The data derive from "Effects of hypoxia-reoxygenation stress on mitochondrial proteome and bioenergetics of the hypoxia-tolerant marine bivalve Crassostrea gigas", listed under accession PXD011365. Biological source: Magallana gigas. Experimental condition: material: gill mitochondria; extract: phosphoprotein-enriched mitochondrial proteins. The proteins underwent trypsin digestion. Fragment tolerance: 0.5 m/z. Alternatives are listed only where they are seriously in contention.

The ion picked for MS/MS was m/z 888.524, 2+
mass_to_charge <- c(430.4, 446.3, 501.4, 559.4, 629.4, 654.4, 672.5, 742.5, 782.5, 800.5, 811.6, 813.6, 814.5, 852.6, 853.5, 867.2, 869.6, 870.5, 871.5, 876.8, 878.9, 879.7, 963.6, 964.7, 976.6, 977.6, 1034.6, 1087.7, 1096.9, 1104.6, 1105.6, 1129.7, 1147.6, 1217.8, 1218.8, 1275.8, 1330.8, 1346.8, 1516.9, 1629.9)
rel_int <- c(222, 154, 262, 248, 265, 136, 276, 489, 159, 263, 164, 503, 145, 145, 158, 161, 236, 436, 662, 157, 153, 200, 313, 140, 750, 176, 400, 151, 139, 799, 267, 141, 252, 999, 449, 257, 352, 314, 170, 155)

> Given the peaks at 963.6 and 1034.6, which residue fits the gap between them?
With a residue mass of 71.0, alanine (A) matches the gap of 71.0.

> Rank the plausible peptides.
GFGALILQYALQAGLLK
Assignment confidence: very strong

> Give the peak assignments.
430.4 [y4+], 446.3 [b5+], 501.4 [y5+], 559.4 [b6+], 629.4 [y6+], 654.4 [b7-H2O+], 672.5 [b7+], 742.5 [y7+], 782.5 [b8-H2O+], 800.5 [b8+], 813.6 [y8+], 814.5 [y8+ 13C], 879.7 [prec-H2O++], 963.6 [b9+], 964.7 [b9+ 13C], 976.6 [y9+], 977.6 [y9+ 13C], 1034.6 [b10+], 1087.7 [y10-NH3+], 1104.6 [y10+], 1105.6 [y10+ 13C], 1129.7 [b11-H2O+], 1147.6 [b11+], 1217.8 [y11+], 1218.8 [y11+ 13C], 1275.8 [b12+], 1330.8 [y12+], 1346.8 [b13+], 1516.9 [b15+], 1629.9 [b16+]

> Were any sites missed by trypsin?
There are none.

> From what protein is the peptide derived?
Solute carrier family 25 member 46 (CGI_10023833, K1Q696), residues 339 to 355; number of other genes with the same peptide: 3.